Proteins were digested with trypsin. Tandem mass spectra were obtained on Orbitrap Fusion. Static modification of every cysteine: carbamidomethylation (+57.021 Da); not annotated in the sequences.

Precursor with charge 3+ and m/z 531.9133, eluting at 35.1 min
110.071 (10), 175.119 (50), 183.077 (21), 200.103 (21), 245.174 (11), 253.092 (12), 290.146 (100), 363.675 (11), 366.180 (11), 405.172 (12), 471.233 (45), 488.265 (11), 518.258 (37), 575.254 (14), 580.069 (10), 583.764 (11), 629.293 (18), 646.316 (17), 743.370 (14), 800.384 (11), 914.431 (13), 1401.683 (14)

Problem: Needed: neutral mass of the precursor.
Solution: 1592.718 Da, from (m/z − 1.00728) × 3.

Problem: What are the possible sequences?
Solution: AQEVHDNGPQLDDR, probability 0.99

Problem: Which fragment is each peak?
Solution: 110.07 H immonium; 175.12 y1; 183.08 b2-NH3; 200.10 b2; 253.09 int(HD); 290.15 y2; 363.68 y6-NH3^2; 366.18 int(EVH); 405.17 y3; 518.26 y4; 575.25 y10-NH3^2; 583.76 y10^2; 629.29 y5-NH3; 646.32 y5; 743.37 y6; 800.38 y7; 914.43 y8

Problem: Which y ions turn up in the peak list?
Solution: y1, y2, y3, y4, y5, y6, y7, y8 and y10.

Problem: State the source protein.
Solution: glutamate synthase (ferredoxin) (CHLRE_12g514050v5, A0A2K3D3L7), residues 1343 to 1356 (shared; other genes: 1).